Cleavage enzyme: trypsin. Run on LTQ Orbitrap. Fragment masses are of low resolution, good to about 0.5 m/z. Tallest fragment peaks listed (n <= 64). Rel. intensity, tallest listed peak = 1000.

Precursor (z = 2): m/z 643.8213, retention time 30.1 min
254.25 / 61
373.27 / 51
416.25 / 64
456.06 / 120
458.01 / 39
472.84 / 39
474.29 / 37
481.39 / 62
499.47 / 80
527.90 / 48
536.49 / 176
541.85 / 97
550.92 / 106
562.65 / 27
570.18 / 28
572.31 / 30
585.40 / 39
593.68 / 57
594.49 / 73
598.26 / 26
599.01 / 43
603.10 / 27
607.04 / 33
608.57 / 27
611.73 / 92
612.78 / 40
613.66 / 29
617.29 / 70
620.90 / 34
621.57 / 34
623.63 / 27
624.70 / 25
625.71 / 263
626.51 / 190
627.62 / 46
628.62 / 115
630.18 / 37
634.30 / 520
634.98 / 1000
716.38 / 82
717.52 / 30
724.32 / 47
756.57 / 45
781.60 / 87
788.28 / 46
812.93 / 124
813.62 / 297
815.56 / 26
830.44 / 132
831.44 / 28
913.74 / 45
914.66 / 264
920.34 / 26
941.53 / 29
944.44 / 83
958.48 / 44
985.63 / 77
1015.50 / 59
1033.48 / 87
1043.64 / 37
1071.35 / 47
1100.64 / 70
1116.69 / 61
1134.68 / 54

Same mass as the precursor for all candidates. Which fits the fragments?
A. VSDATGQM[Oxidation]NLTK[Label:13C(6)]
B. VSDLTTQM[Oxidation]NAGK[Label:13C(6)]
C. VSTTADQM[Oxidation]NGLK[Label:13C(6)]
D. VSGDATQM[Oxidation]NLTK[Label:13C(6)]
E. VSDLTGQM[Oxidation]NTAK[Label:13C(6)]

A; VSDATGQM[Oxidation]NLTK[Label:13C(6)]. Matching b and y ions: 16 for A, 7 for B, 4 for C, 11 for D and 5 for E.

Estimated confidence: 99%
Fragment ions: {"y(2)": 254.25, "b(4)": 373.27, "b(5)": 474.29, "y(4)": 481.39, "y(10)-H2O++": 541.85, "y(10)++": 550.92, "y(5)": 628.62, "precursor-H2O++": 634.98, "y(6)": 756.57, "b(8)-H2O": 788.28, "y(7)": 813.62, "y(8)": 914.66, "b(9)": 920.34, "y(9)": 985.63, "b(10)-H2O": 1015.50, "b(10)": 1033.48, "y(10)": 1100.64, "b(11)-H2O": 1116.69, "b(11)": 1134.68}